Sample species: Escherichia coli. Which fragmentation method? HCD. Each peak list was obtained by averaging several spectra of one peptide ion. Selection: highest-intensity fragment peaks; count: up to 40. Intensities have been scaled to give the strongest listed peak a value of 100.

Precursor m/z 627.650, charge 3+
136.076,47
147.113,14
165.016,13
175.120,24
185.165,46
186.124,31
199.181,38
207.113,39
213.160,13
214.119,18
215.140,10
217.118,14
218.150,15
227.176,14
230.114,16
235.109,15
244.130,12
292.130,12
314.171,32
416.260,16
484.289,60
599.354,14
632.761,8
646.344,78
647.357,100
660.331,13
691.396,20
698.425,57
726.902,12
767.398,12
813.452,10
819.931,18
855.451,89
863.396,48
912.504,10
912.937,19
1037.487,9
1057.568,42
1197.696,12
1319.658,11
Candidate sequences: {"IVC[Dioxidation]TIGPKTESEEMLAK": "90%"}
Theoretical neutral mass: 1879.9271 Da; Intensity explained: 12%; Source protein: Pyruvate kinase I (pykF, P0AD61); Species: Escherichia coli; Order not shown by the fragments: I1-V2, T4-I5, G6-K8, T9-L15
Annotated peaks:
a2+	185.165
y2+	218.150
y1+	147.113
b2+	213.160
y12++	660.331
y14++	767.398
y12+	1319.658
y9+	1037.487